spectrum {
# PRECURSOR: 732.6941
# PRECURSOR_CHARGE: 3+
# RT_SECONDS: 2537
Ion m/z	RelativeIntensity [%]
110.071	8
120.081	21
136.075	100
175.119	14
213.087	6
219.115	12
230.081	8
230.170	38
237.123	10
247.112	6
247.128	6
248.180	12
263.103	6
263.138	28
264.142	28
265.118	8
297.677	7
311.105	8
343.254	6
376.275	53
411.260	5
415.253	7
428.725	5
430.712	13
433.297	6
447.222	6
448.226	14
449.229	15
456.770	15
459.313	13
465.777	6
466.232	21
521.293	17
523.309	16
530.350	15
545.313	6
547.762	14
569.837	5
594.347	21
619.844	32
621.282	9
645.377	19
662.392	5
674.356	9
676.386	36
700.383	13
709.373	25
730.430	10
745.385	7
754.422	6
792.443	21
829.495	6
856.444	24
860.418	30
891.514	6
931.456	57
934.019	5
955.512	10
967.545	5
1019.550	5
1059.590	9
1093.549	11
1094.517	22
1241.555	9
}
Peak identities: imm F (120.081); imm Y (136.075); internal M[+15.9949]V-CO (219.115); whole tag (230.170); internal M[+15.9949]V (247.112); internal FD (263.103); y3^2 (297.677); internal YM[+15.9949] (311.105); b1 (343.254); y1 (376.275); y5^2 (428.725); y2-CH4SO (459.313); y2 (523.309); y3-CH4SO (530.350); b3 (545.313); y3 (594.347); y4-CH4SO (645.377); b4 (674.356); y4 (709.373); b5 (745.385); y5-CH4SO (792.443); y5 (856.444); b6 (860.418); y6-CH4SO (891.514); b7 (931.456); y6 (955.512); b8 (1094.517); b9 (1241.555)
Putative peptide: [+229.1629]-LSDEADAYM[+15.9949]VFDAM[+15.9949]K[+229.1629] (prob. 99%)
Modified residues: a TMT 6/10/11-plex tag on the N-terminus, oxidation on M9, oxidation on M14 and a TMT 6/10/11-plex tag on K15
Precursor error: +3.3 ppm
Share of listed intensity explained: 57%
From protein: DNA-binding protein (DQK91_02455, A0A6P1ZLI1)
Location: 56-70
Species: Oceanidesulfovibrio marinus
Stretches of unproven order: S2-D3

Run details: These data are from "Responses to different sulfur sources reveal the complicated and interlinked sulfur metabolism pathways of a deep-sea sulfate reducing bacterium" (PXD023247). Sampled organism(s): Oceanidesulfovibrio marinus. The proteins underwent trypsin digestion. For these measurements the instrument was Q Exactive Plus and fragmentation was done by HCD.